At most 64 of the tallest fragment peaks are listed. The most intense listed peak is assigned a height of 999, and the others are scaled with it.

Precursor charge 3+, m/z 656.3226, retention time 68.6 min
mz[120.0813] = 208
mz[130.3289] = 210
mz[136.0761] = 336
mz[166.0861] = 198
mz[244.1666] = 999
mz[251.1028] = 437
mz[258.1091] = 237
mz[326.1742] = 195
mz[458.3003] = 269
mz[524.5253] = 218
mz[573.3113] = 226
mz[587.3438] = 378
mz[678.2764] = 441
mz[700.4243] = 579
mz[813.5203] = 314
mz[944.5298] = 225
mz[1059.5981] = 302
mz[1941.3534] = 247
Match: EYQDAAMVDMLLETLPK
Confidence in the match: 90%
Other possibilities: none close
Elemental formula: C86H139N19O29S2; Precursor error: +1.6 ppm; Share of listed intensity explained: 59%; Measured neutral mass: 1965.946 Da; Stretches of unproven order: E1-A6, M7-M10, T14-L15, P16-K17
Ion assignments:
ion	m/z
Imm-Y	136.0761
y2	244.1666
DAA internal	258.1091
y4	458.3003
y5	587.3438
b6	678.2764
y6	700.4243
y7	813.5203

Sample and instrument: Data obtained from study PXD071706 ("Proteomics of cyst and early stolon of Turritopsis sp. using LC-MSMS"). Cysts and early stolons lysed, reduced/alkylated, proteolytically digested and cleaned up; label-free LC-MS/MS on an Orbitrap instrument; data processed in Proteome Discoverer. Conditions of this sample: organism: Turritopsis sp; material: early stolon; treatment: mechanical injury. The sample was digested using trypsin. Spectra from LTQ Orbitrap, fragmentation method HCD.